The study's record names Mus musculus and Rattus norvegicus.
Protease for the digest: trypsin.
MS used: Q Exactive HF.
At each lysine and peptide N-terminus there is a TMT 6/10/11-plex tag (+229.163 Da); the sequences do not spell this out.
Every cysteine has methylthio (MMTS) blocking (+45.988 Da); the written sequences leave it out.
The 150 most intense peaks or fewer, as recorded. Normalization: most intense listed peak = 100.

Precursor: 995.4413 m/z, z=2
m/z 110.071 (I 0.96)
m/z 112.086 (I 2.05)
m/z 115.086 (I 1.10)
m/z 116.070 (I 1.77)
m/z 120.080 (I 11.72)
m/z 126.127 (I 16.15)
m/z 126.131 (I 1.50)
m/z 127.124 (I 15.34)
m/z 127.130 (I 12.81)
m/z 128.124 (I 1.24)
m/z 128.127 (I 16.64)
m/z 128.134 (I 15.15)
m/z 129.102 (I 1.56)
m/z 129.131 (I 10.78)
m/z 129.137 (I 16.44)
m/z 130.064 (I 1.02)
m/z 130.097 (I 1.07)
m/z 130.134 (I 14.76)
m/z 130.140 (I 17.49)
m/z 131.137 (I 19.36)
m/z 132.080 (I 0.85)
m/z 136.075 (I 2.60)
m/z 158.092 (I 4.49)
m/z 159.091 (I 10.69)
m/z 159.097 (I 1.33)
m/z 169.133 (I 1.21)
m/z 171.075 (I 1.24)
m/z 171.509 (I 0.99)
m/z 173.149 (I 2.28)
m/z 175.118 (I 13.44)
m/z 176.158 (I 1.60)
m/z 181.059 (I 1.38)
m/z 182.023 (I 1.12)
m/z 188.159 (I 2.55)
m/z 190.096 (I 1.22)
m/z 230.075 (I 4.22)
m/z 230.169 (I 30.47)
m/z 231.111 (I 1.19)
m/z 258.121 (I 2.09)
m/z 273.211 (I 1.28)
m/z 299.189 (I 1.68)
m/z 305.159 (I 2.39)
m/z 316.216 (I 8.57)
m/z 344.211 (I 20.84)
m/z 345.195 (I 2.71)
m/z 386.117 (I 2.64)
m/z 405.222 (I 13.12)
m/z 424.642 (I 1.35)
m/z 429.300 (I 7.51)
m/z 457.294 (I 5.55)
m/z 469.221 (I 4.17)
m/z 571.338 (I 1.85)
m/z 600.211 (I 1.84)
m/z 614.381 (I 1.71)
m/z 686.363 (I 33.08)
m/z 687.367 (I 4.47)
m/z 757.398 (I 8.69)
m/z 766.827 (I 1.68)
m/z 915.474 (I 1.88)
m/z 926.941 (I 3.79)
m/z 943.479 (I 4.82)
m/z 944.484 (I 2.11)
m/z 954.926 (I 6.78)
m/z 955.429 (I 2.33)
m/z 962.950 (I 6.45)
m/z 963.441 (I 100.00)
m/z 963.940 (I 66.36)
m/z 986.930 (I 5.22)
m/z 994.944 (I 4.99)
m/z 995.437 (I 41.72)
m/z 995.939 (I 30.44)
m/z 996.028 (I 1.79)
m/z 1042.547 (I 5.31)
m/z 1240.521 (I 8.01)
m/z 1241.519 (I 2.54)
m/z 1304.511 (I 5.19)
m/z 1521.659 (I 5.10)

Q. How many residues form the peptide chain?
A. Peptide length = 14 residues.

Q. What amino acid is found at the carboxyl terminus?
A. The residue is arginine (R).

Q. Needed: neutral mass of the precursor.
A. It comes to 1988.868 Da, via (m/z − 1.00728) × 2.

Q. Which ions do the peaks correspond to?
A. y1+ +R 175.118, y3+ +M[+15.9949]F 469.221, y10+ 1304.511, b1+ +N 344.211, b2+ +I 457.294, b3+ +N 571.338, b4+ +D 686.363, b5+ +A 757.398, b6+ +W 943.479, b7+ +V 1042.547, b11+ 1521.659, y1-NH3+ 158.092, y2-NH3+ 305.159, y3-CH4SO+ 405.222, y10-CH4SO+ 1240.521, a1+ 316.216, a2+ 429.300, precursor-CH4SO++ 963.441, precursor-NH3++ 986.930, precursor++ 995.437, internal ND 230.075, internal AW 258.121, immonium R-NH3 112.086, immonium F 120.080, immonium W 159.091, tag ion 230.169, tag reporter 126.127, tag reporter 126.131, tag reporter 127.124, tag reporter 127.130, tag reporter 128.124, tag reporter 128.127, tag reporter 128.134, tag reporter 129.131, tag reporter 129.137, tag reporter 130.134, tag reporter 130.140, tag reporter 131.137, b4+ iso1 687.367, b6+ iso1 944.484, precursor-CH4SO++ iso1 963.940, precursor++ iso1 995.939, y10-CH4SO+ iso1 1241.519

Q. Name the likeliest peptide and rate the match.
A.
1. NINDAWVCTNDM[+15.9949]FR | confident